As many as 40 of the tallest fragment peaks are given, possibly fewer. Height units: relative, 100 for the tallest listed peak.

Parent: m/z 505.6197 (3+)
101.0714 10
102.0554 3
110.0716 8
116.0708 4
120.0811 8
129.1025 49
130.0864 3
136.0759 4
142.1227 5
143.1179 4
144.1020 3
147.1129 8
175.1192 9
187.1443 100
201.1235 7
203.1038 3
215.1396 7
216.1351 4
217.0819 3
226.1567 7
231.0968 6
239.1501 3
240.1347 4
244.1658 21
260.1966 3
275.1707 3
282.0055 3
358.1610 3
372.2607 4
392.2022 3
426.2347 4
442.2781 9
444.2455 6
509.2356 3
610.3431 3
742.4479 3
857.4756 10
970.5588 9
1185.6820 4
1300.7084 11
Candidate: TIDSKLDELQKPK
Confidence: 99%
Matched intensity: 73%
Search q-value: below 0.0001
Protein match: Glucokinase (glcK, P54495)
Protein positions: 49-61
Taxon: Bacillus subtilis
Labelled peaks: 147.1129 = y1; 244.1658 = y2; 372.2607 = y3; 742.4479 = y6; 857.4756 = y7; 970.5588 = y8; 1185.6820 = y10; 1300.7084 = y11; 215.1396 = b2; 129.1025 = y1-H2O; 130.0864 = y1-NH3; 226.1567 = y2-H2O; 187.1443 = a2; 216.1351 = int. SK; 358.1610 = int. LDE; 444.2455 = int. IDSK; 101.0714 = imm Q; 102.0554 = imm E

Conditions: In terms of species, the sample is from Bacillus subtilis subsp. subtilis str. 168. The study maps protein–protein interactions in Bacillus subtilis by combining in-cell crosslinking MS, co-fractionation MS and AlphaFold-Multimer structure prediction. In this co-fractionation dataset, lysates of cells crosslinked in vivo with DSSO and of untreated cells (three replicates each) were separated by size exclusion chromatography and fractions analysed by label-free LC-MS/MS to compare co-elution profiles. Recorded for this sample: strain: 168. The enzyme used for digestion was trypsin. Source instrument: Q Exactive.